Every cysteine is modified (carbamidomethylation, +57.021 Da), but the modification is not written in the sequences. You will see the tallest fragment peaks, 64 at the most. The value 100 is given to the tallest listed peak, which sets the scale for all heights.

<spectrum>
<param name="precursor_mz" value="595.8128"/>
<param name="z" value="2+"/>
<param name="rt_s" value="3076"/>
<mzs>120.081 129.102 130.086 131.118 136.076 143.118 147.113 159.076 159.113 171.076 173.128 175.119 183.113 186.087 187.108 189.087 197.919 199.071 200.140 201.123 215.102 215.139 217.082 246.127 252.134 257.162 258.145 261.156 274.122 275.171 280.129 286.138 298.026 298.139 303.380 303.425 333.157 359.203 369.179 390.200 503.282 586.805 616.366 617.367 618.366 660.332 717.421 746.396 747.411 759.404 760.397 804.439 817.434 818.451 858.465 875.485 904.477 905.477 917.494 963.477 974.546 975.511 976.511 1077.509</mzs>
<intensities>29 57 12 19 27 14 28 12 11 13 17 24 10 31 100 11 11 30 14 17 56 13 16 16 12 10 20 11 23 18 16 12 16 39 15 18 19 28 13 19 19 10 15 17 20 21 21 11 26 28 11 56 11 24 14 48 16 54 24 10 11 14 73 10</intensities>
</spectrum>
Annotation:
y1 +K	147.113
y2 +Q	275.171
y3 +D	390.200
y4 +L	503.282
y5 +L	616.366
y6 +T	717.421
y7 +S	804.439
y8 +A	875.485
y9 +V	974.546
b2 +ES	217.082
y1-H2O	129.102
y1-NH3	130.086
y2-H2O	257.162
y2-NH3	258.145
y8-NH3	858.465
b2-H2O	199.071
b3-H2O	298.139
b4-H2O	369.179
a2	189.087
precursor-H2O++	586.805
Top hit: ESVASTLLDQK
How sure: probable
Could also be: nothing close
Monoisotopic mass: 1189.6190 Da; Precursor error: -6.7 ppm; Share of listed intensity explained: 32%; Species: Stylophora pistillata; Stretches of unproven order: E1-S2

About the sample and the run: Organism: Stylophora pistillata. The sample: material: whole body tissue; treatment: seawater pCO2 ~480 ppm (control); time: 62 days; medium: seawater at 28 C; method: Q Exactive HF, label-free. The protein sample was treated with trypsin for digestion. These are HCD spectra.